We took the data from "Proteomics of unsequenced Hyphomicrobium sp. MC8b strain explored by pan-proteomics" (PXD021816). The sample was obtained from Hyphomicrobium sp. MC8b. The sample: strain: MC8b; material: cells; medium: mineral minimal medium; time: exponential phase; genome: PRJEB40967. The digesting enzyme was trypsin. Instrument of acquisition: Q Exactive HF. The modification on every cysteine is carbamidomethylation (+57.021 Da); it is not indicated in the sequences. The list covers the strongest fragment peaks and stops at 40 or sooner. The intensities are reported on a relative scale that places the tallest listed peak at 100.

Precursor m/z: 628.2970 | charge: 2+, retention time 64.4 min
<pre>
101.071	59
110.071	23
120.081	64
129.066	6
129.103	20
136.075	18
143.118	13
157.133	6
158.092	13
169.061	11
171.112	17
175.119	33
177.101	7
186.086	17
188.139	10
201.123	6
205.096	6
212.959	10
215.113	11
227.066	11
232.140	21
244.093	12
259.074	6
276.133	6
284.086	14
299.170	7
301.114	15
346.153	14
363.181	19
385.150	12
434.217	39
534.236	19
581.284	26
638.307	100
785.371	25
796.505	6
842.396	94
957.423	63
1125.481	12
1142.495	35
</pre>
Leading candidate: IGQDGFGFAMGR (confidence 99%)
Molecular formula: C55H82N16O16S; Error: -1.7 ppm; Share of listed intensity explained: 82%; Bond coverage: 11 of 11; From protein: UDP-3-O-acylglucosamine N-acyltransferase (lpxD, A0A1I7NFW3); Precursor neutral mass: 1254.579 Da; Order taken from the database: none
Ions assigned: 101.071 is Imm-Q | 120.081 is Imm-F | 143.118 is a2 | 158.092 is y1-NH3 | 171.112 is b2 | 175.119 is y1 | 177.101 is internal GF-CO | 186.086 is internal GQ | 205.096 is internal GF | 215.113 is y2-NH3 | 232.140 is y2 | 244.093 is internal QD | 276.133 is internal GFA | 299.170 is b3 | 301.114 is internal GQD | 346.153 is y3-NH3 | 363.181 is y3 | 434.217 is y4 | 534.236 is y10-H2O++ | 581.284 is y5 | 638.307 is y6 | 785.371 is y7 | 842.396 is y8 | 957.423 is y9 | 1125.481 is y11-NH3 | 1142.495 is y11